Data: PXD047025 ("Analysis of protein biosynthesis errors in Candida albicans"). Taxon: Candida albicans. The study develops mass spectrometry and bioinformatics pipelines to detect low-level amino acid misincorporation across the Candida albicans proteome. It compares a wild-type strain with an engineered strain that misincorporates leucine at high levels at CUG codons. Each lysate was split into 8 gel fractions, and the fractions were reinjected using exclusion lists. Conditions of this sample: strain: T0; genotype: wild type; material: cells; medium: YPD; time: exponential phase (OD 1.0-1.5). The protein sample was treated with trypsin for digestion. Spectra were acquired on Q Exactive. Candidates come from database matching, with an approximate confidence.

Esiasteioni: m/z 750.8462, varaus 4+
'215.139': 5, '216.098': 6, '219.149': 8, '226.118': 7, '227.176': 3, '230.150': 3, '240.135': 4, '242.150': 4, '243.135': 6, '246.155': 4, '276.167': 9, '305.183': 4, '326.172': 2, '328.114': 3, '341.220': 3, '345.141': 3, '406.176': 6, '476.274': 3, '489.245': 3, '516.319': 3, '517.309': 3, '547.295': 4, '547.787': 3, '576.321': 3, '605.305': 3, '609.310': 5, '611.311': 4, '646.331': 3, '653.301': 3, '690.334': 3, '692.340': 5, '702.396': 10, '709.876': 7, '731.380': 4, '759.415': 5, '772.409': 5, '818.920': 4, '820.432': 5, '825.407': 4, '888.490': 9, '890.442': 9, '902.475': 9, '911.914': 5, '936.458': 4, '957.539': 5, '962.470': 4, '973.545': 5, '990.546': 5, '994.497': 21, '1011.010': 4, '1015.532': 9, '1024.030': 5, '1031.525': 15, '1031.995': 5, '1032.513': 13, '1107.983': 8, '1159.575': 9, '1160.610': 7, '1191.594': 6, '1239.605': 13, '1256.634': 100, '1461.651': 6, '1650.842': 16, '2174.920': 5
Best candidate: TNETITKFEDC(cam)SLEDYSFKSESIEK
Est. probability: 0.90
Theoretical neutral mass: 2999.3594 Da; Backbone bonds with an ion: 8 of 24; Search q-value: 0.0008; Measured neutral mass: 2999.356 Da; Stretches of unproven order: T1-N2, T4-L13, E14-D15, Y16-F18, S22-K25
Fragment annotation: 476.274 is y4, 605.305 is y5, 692.340 is y6, 820.432 is y7, 609.310 is y10^2, 1461.651 is y12, 216.098 is b2, 345.141 is b3, 328.114 is b3-NH3